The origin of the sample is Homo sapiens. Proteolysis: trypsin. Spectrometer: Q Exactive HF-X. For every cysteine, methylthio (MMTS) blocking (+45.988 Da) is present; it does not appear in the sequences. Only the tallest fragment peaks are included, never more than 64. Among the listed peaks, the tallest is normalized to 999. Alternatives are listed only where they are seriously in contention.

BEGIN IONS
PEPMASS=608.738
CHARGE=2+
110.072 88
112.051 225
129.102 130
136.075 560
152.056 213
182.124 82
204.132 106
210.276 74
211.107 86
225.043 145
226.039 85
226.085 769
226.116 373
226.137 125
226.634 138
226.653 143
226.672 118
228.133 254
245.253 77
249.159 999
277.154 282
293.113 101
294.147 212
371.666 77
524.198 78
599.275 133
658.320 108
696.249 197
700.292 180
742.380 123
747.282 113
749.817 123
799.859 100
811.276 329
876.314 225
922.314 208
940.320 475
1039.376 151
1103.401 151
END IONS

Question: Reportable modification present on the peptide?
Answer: Yes, as follows: oxidation on M9.

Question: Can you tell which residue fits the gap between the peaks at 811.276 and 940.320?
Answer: The gap is 129.044, which matches glutamate (E), residue mass 129.043.

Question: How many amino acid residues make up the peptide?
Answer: Residues: 10.

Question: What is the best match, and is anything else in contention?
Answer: IYEDGDDDM(ox)K (99%)

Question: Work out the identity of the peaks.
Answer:
- y2+, 294.147
- y4+, 524.198
- y6+, 696.249
- y7+, 811.276
- y8+, 940.320
- b2+, 277.154
- y1-H2O+, 129.102
- y7-CH4SO+, 747.282
- y8-CH4SO+, 876.314
- y8-H2O+, 922.314
- y9-CH4SO+, 1039.376
- a2+, 249.159
- int. YE, 293.113
- imm(Y), 136.075